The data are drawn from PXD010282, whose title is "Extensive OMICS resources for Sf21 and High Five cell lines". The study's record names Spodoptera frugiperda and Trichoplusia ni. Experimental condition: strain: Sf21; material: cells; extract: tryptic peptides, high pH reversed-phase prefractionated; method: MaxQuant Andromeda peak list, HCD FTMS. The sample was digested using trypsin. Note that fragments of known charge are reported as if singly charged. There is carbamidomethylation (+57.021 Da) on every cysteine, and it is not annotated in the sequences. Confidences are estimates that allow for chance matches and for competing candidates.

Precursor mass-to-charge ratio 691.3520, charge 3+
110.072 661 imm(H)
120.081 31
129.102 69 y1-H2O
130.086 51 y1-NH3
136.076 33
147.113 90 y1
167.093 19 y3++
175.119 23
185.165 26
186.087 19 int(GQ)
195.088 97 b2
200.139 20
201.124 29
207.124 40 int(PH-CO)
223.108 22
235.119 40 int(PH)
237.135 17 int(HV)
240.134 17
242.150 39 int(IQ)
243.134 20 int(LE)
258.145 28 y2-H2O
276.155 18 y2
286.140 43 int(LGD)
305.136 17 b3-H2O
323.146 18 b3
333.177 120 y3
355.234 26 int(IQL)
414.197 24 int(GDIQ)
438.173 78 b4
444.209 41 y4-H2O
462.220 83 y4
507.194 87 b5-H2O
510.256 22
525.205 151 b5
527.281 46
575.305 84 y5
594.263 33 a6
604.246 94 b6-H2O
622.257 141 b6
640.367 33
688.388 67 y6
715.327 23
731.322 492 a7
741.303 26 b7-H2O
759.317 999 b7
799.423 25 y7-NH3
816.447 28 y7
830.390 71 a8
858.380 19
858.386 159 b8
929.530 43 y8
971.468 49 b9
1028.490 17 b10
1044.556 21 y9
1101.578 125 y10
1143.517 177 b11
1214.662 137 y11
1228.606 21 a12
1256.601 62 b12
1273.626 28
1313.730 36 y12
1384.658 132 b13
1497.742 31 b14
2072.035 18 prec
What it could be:
- HGQDSPHVLGDIQLLEGEK	firm, 99%
Elemental formula: C89H142N26O31; Explained intensity: 93%; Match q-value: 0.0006; Protein: phosphatidylinositol-3,5-bisphosphate 3-phosphatase (LOC118262807, A0A2H1WKH1); Protein positions: 38-56; Measured neutral mass: 2071.034 Da; Stretches of unproven order: H1-G2